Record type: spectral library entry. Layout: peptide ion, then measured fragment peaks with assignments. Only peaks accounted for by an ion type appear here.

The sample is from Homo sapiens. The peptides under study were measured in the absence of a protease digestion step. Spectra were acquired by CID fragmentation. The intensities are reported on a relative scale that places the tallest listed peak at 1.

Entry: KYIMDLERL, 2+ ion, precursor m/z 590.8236
	274.154 -> 0.05 [b2-H2O]
	275.138 -> 0.08 [b2-NH3]
	288.202 -> 0.05 [y2]
	387.236 -> 0.04 [b3-H2O]
	405.247 -> 0.07 [b3]
	517.773 -> 0.16 [y8-H2O 2+]
	525.275 -> 0.19 [b8 2+]
	530.330 -> 0.43 [y4]
	536.290 -> 0.07 [b4]
	634.290 -> 0.05 [b5-NH3]
	645.355 -> 0.21 [y5]
	651.317 -> 0.21 [b5]
	776.394 -> 0.66 [y6]
	889.478 -> 0.87 [y7]
	893.437 -> 0.06 [b7]
	1034.538 -> 0.35 [y8-H2O]
	1052.540 -> 1.00 [y8]
Assignment confidence: 99%

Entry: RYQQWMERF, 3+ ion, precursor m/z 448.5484
	159.091 -> 0.11 [imm(W)]
	224.618 -> 0.01 [b3 2+]
	286.150 -> 0.05 [internal ER]
	288.647 -> 0.10 [b4 2+]
	291.638 -> 0.12 [y4 2+]
	320.171 -> 0.06 [b2]
	322.187 -> 0.13 [y2]
	373.173 -> 0.23 [b5-NH3 2+]
	381.686 -> 0.66 [b5 2+]
	384.677 -> 0.13 [y5 2+]
	420.234 -> 0.05 [a3]
	431.203 -> 0.01 [b3-NH3]
	451.228 -> 0.05 [y3]
	511.728 -> 0.03 [b7 2+]
	576.287 -> 0.42 [b4]
	582.269 -> 1.00 [y4]
	589.775 -> 0.10 [b8 2+]
	762.366 -> 0.21 [b5]
	768.347 -> 0.21 [y5]
Assignment confidence: 99%

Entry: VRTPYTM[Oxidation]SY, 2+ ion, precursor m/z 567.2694
	182.080 -> 0.14 [y1]
	239.149 -> 0.13 [b2-NH3]
	256.176 -> 0.23 [b2]
	269.113 -> 0.61 [y2]
	357.225 -> 0.17 [b3]
	433.216 -> 0.17 [b7 2+]
	467.724 -> 0.56 [b8-H2O 2+]
	476.731 -> 0.75 [b8 2+]
	517.196 -> 0.48 [y4]
	617.339 -> 0.72 [b5]
	718.386 -> 0.66 [b6]
	865.425 -> 1.00 [b7]
	878.358 -> 0.63 [y7]
	952.457 -> 0.25 [b8]
	953.452 -> 0.29 [b8 isotope]
Assignment confidence: 99%

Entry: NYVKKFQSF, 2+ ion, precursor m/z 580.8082
	250.118 -> 0.59 [a2]
	253.117 -> 0.09 [y2]
	261.086 -> 0.21 [b2-NH3]
	278.113 -> 0.30 [b2]
	359.172 -> 0.06 [b3-H2O]
	363.166 -> 0.21 [y3-H2O]
	377.180 -> 0.48 [b3]
	442.255 -> 0.26 [y7 2+]
	523.785 -> 0.28 [y8 2+]
	656.337 -> 0.44 [y5]
	784.433 -> 1.00 [y6]
	883.503 -> 0.95 [y7]
Assignment confidence: 99%